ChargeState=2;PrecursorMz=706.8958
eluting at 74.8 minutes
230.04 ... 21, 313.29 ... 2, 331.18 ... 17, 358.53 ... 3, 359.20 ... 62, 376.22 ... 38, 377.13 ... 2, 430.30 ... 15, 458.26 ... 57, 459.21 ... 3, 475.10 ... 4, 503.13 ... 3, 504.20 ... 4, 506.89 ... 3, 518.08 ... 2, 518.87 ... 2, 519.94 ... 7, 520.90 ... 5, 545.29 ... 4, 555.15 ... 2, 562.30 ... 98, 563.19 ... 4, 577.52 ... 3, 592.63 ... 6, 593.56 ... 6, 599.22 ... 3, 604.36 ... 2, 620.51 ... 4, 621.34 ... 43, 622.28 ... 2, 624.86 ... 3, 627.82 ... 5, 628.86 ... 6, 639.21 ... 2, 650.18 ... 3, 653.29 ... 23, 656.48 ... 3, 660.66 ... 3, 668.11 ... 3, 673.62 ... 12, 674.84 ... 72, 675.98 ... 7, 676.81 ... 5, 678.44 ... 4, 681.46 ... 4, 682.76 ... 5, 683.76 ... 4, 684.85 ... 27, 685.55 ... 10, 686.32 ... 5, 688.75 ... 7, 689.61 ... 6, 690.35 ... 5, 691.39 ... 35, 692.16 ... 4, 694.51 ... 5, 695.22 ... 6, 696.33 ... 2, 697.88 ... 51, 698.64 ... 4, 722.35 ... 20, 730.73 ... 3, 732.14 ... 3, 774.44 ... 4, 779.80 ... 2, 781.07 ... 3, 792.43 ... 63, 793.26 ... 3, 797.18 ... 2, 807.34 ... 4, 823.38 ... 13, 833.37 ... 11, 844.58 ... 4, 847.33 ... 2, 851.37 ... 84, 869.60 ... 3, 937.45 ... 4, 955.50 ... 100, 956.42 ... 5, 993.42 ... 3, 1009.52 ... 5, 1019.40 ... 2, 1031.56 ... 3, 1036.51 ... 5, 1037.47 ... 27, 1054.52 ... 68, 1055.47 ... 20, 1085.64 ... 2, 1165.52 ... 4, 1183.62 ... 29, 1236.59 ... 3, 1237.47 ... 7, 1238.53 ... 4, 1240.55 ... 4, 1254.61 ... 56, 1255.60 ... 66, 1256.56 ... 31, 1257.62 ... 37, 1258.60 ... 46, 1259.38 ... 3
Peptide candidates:
1. (+229.16)-EVYTEWK(+229.16), confident, 99%
Modified residues: a TMT 6/10/11-plex tag on the N-terminus and a TMT 6/10/11-plex tag on K7
Chemical formula: C61[13C]8H103N11[15N]2O18
Monoisotopic mass: 1411.7753 Da
Precursor error: +1.2 ppm
Cleavages seen: 6 of 6
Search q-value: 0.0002
Source protein: Transcription elongation factor A N-terminal and central domain-containing protein 2 (TCEANC2, Q96MN5)
Protein positions: 102-108
Order taken from the database: none
Ions assigned:
a1 331.18
b1 359.20
y1 376.22
y1 isotope 377.13
a2 430.30
b2 458.26
b2 isotope 459.21
y2-NH3 545.29
y2 562.30
y2 isotope 563.19
b3 621.34
b3 isotope 622.28
y3 691.39
parent-H2O(2+) 697.88
b4 722.35
y4-H2O 774.44
y4 792.43
y4 isotope 793.26
a5 823.38
b5-H2O 833.37
b5 851.37
y5-H2O 937.45
y5 955.50
y5 isotope 956.42
a6 1009.52
b6-H2O 1019.40
y6-H2O 1036.51
b6 1037.47
y6 1054.52
y6 isotope 1055.47

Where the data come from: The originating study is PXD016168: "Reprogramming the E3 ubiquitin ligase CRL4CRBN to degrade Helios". The sample comes from Homo sapiens. Experimental condition: run type: fraction series; strain: Jurkat; material: cells; health: T-cell acute lymphoblastic leukemia cell line; time: 4 hours; tmt channels: vehicle (DMSO) x3, ALV1 1 µM, ALV2 1 µM; fraction: 4. The protein sample was treated with trypsin for digestion. For these measurements the instrument was Orbitrap Fusion Lumos and fragmentation was done by CID. Low-resolution MS/MS; allow 0.5 m/z on fragment masses.